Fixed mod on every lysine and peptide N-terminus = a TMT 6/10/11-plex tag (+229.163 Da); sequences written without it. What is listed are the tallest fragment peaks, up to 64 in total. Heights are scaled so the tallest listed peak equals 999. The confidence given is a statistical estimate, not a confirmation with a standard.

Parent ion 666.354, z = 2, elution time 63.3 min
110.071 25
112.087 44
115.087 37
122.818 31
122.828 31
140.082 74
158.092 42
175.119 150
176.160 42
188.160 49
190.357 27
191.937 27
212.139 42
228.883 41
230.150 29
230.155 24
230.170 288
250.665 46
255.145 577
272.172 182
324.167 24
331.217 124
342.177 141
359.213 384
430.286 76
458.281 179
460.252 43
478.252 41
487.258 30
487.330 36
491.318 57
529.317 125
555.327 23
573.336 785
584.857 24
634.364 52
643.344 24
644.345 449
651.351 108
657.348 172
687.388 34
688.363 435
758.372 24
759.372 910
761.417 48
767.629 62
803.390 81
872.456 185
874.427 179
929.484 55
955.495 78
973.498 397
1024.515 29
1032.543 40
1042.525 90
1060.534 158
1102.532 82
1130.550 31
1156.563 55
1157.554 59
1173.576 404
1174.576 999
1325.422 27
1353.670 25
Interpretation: EVADDLTSPR
Chance of being right: 99%
Mods: only the fixed ones
Formula: C53[13C]4H95N14[15N]O21
Matched intensity: 69%
Neutral mass: 1330.693 Da
Fragment assignments: b5+ (759.37); y5+ (573.34); y2-NH3+ (255.15); b4+ (644.35); y6+ (688.36); b7+ (973.50); b1+ (359.21); intact tag (230.17); b6+ (872.46); y2+ (272.17); y8+ (874.43); b2+ (458.28); precursor-H2O++ (657.35); b8+ (1060.53); y1+ (175.12); y3-NH3+ (342.18); b3+ (529.32); a1+ (331.22); b8-H2O+ (1042.53); y7+ (803.39); b7-H2O+ (955.50); a2+ (430.29); Imm-R-NH3 (112.09); y4+ (460.25); y1-NH3+ (158.09); a8+ (1032.54); y5-H2O+ (555.33)

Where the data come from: Taxonomy: Lacticaseibacillus rhamnosus. Experimental condition: strain: BS-Pro-8 (KCTC 15876BP); material: bacterial vesicles (extracellular vesicles and cell-derived vesicles, pooled); method: TMT 6-plex, nano-LC C18, Orbitrap Exploris 480; tmt channels: extracellular vesicles and cell-derived vesicles. Digestion of the proteins employed trypsin. Precursors were fragmented using HCD.